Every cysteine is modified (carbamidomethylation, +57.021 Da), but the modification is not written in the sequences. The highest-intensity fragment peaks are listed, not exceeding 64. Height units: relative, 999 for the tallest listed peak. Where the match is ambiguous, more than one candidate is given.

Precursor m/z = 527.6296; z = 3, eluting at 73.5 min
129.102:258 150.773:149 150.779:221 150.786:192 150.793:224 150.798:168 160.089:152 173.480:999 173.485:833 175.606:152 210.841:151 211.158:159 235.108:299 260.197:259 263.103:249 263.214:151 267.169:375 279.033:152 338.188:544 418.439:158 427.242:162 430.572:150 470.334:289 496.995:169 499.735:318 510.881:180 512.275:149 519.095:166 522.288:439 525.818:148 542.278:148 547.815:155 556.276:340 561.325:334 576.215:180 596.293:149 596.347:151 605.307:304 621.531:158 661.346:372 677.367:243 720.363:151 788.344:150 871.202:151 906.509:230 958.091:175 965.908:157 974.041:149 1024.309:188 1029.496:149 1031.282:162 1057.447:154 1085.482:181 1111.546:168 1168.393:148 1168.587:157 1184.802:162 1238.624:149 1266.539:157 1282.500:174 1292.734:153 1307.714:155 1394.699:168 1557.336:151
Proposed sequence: GLRPHNYCLPILK
Match probability: 90%
Mods: only the fixed ones
Molecular formula: C72H117N21O17S
Monoisotopic mass: 1579.8657 Da
Intensity explained: 23%
Cleavages seen: 5 of 12
Protein match: Dihydroorotase, mitochondrial (CHLRE_11g467550v5, A0A2K3D822)
Location: 257-269
Species: Chlamydomonas reinhardtii
Measured neutral mass: 1579.867 Da
Order taken from the database: G1-H5, Y7-C8, P10-I11, L12-K13
Peaks accounted for: y1-18 at 129.102, y2 at 260.197, b6(2+) at 338.188, y4 at 470.334, b8(2+) at 499.735, b9(2+) at 556.276, b5 at 561.325, b10-17(2+) at 596.293, b11(2+) at 661.346, y7 at 906.509, b9 at 1111.546

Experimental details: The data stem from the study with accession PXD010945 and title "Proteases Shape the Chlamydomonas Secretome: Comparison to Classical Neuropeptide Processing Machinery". Origin (species): Chlamydomonas reinhardtii. Sample details: material: soluble secretome of mating gametes; extract: SDS-PAGE gel slice, tryptic digest. Enzyme used for proteolysis: trypsin. Acquisition details: instrument Orbitrap Fusion, fragmentation HCD.